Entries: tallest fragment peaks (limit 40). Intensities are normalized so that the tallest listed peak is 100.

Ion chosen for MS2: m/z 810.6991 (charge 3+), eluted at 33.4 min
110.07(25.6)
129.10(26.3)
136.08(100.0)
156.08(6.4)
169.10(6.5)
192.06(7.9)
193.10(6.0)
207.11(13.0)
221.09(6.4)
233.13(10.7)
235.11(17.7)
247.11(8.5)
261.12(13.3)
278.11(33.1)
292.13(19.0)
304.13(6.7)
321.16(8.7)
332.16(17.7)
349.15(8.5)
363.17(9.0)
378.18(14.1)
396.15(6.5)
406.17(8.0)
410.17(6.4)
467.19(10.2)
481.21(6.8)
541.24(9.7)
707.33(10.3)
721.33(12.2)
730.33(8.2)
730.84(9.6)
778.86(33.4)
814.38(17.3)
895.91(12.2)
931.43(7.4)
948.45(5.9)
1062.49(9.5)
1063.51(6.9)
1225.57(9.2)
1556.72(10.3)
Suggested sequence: GGYAGYAYAPYAYGGPKYYGSHP
Confidence in the match: 99%
PTMs: none | Chemical formula: C117H148N26O32 | Calculated mass: 2429.0753 Da | Precursor mass error: +0.1 ppm | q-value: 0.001 | Residues whose order the peaks leave open: G1-Y3, Y11-A12, P16-P23
Labelled peaks:
| m/z | ion |
|---|---|
| 948.45 | y(8) |
| 1062.49 | y(10) |
| 1225.57 | y(11) |
| 730.33 | y(13) 2+ |
| 1556.72 | y(14) |
| 778.86 | y(14) 2+ |
| 814.38 | y(15) 2+ |
| 895.91 | y(16) 2+ |
| 931.43 | y(17) 2+ |
| 278.11 | b(3) |
| 349.15 | b(4) |
| 406.17 | b(5) |
| 721.33 | y(13)-H2O 2+ |
| 321.16 | a(4) |
| 378.18 | a(5) |
| 169.10 | int AP |
| 193.10 | int GY-CO |
| 207.11 | int YA-CO |
| 221.09 | int GY |
| 233.13 | int PY-CO |
| 235.11 | int YA |
| 261.12 | int PY |
| 292.13 | int GYA |
| 332.16 | int YAP |
| 363.17 | int AGYA |
| 110.07 | imm H |
| 136.08 | imm Y |
| 730.84 | y(13) 2+ isotope |

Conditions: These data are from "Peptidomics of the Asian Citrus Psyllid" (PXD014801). In terms of species, the sample is from Diaphorina citri. Data were acquired on peptides that had not been treated with a protease. Instrument | Orbitrap Fusion Lumos.